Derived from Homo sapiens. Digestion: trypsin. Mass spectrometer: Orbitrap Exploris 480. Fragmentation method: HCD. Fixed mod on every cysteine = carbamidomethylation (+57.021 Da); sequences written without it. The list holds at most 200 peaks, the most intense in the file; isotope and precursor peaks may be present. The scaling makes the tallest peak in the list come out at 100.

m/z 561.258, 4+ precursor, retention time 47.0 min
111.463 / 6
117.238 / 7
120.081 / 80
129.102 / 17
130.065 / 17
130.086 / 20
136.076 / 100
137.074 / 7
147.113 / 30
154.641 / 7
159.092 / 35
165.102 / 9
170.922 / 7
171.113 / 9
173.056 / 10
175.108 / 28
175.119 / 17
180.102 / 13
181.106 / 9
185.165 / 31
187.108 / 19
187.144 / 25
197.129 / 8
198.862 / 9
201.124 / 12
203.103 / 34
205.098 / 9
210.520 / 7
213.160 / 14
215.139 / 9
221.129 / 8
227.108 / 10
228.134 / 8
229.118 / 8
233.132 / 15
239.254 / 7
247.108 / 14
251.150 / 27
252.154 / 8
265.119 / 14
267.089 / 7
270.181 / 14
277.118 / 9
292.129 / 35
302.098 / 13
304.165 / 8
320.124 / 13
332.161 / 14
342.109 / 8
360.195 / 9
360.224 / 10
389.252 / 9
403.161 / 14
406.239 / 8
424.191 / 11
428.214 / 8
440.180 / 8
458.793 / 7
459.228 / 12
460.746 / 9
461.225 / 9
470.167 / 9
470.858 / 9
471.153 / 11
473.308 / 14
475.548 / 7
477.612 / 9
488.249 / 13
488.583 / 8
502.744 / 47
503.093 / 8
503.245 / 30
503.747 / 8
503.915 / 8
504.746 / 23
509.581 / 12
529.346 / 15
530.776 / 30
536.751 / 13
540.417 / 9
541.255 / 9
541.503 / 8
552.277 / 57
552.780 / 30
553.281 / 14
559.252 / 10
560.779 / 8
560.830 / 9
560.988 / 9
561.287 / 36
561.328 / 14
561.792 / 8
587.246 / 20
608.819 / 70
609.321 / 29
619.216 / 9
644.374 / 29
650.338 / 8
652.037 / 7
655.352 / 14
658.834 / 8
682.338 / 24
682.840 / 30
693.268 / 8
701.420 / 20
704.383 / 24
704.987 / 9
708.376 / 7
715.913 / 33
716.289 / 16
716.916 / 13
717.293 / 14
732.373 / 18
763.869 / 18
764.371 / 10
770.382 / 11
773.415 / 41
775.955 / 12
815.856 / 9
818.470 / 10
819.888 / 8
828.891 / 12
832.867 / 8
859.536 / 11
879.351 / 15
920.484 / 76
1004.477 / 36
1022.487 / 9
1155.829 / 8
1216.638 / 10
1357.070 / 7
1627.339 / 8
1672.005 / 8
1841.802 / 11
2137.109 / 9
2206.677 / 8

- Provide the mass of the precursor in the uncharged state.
  It comes to 2241.003 Da, via (m/z − 1.00728) × 4.

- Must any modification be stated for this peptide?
  Yes. Present: oxidation on M8.

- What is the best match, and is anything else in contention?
  WGDEVEYM[Oxidation]LVSFDHENKK, probability 99%

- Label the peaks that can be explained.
  120.081 = imm. F, 129.102 = y1-H2O, 130.086 = y1-NH3, 136.076 = imm. Y, 147.113 = y1, 159.092 = imm. W, 302.098 = int GDE, 360.195 = int M[Oxidation]LV, 389.252 = y3, 424.191 = int YM[Oxidation]L, 459.228 = y7^2+, 470.167 = b4-H2O, 502.744 = y8^2+, 503.245 = y8^2+ 13C, 503.747 = y8^2+ 13C2, 509.581 = y12^3+, 552.277 = y9^2+, 552.780 = y9^2+ 13C, 553.281 = y9^2+ 13C2, 559.252 = a5, 587.246 = b5, 608.819 = y10^2+, 609.321 = y10^2+ 13C, 650.338 = y11-CH4SO^2+, 655.352 = y5, 682.338 = y11^2+, 682.840 = y11^2+ 13C, 716.289 = b6, 717.293 = b6 13C, 763.869 = y12^2+, 764.371 = y12^2+ 13C, 770.382 = y6, 879.351 = b7, 1004.477 = y8, 1216.638 = y10
Probable co-eluting peptide: TTFEDLIQR (2+, m/z 561.79): 175.119 = y1, 203.103 = b2, 529.346 = y4, 644.374 = y5, 773.415 = y6, 920.484 = y7